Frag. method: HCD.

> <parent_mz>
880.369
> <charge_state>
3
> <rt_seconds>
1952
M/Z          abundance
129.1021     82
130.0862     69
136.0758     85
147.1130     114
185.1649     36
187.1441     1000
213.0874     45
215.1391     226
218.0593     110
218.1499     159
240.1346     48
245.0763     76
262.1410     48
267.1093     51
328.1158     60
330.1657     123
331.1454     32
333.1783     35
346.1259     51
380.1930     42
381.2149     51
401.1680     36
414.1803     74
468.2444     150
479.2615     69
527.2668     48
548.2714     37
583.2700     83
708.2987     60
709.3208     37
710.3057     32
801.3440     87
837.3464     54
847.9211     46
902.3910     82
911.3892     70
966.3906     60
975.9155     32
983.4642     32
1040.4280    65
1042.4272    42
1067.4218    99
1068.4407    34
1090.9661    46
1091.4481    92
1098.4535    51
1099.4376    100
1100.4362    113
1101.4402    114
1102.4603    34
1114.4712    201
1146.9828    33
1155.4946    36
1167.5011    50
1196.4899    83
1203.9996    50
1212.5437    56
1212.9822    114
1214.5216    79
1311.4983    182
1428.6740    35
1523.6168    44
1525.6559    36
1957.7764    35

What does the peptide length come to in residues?
Its length is 23 residues.

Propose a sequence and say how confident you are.
TLDETEEGYRSEDPDTSMDSYAK [99%]

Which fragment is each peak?
129.1021 = y1-H2O, 130.0862 = y1-NH3, 136.0758 = immonium Y, 147.1130 = y1, 187.1441 = a2, 213.0874 = internal-DP, 215.1391 = b2, 218.1499 = y2, 245.0763 = internal-DE, 328.1158 = internal-DPD, 330.1657 = b3, 346.1259 = internal-DET, 381.2149 = y3, 401.1680 = internal-PDTS, 468.2444 = y4, 583.2700 = y5, 801.3440 = y7, 902.3910 = y8, 911.3892 = y16^2, 975.9155 = y17^2, 1040.4280 = y18^2, 1114.4712 = y10, 1212.9822 = y21^2

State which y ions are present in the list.
y1, y2, y3, y4, y5, y7, y8, y10, y16, y17, y18 and y21.

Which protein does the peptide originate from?
Carnitine O-palmitoyltransferase 1, liver isoform (CPT1A, P50416), residues 419 to 441.

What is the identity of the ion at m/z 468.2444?
That peak, m/z 468.2444, is y4: the last 4 residues (SYAK), charge 1+.

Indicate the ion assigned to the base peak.
The ion at m/z 187.1441 is a2, corresponding to the first 2 residues (TL), charge 1+, minus CO.